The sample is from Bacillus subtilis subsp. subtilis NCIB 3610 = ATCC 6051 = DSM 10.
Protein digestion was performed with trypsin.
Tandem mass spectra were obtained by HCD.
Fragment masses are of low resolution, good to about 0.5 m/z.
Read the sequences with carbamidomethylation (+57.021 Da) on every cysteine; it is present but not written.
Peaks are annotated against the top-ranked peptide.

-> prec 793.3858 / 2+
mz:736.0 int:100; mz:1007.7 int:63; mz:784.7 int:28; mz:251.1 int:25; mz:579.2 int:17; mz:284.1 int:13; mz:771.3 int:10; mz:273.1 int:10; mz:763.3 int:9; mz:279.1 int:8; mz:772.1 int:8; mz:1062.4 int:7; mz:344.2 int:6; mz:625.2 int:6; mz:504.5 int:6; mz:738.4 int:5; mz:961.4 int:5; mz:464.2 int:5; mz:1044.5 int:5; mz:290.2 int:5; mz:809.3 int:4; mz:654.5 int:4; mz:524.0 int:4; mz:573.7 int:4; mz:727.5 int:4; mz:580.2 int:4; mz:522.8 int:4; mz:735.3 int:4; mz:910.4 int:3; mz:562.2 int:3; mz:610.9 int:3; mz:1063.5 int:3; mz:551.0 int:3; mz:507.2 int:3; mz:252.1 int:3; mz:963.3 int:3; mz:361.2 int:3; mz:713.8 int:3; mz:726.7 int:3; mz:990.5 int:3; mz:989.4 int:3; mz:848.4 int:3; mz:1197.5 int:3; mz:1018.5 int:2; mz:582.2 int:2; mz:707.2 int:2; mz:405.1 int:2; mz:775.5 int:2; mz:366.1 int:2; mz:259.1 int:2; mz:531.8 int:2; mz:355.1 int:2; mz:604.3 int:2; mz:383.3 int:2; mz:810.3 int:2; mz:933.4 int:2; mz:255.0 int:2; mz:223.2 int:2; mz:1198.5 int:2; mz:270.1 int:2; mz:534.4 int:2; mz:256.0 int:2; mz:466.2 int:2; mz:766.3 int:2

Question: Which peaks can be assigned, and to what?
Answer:
290.2	y2
361.2	y3
524.0	y4
625.2	y5
738.4	y6
809.3	y7
910.4	y8
1007.7	y9
582.2	y10²⁺
610.9	y11²⁺
736.0	y13²⁺
279.1	b2
366.1	b3
579.2	b5
848.4	b8
961.4	b9
1062.4	b10
273.1	y2-NH3
344.2	y3-NH3
507.2	y4-NH3
989.4	y9-H2O
990.5	y9-NH3
562.2	b5-NH3
1044.5	b10-H2O
251.1	a2
1197.5	a11
580.2	b5 13C
810.3	y7 13C
1063.5	b10 13C

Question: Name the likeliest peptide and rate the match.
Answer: DYSGRPTALTYADR
Est. probability: 0.99
Close rivals: nothing close

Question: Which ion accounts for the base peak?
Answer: Peak m/z 736.0 -> y13²⁺: the last 13 residues (YSGRPTALTYADR), charge 2+.

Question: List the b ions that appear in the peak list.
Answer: b2, b3, b5, b8, b9 and b10.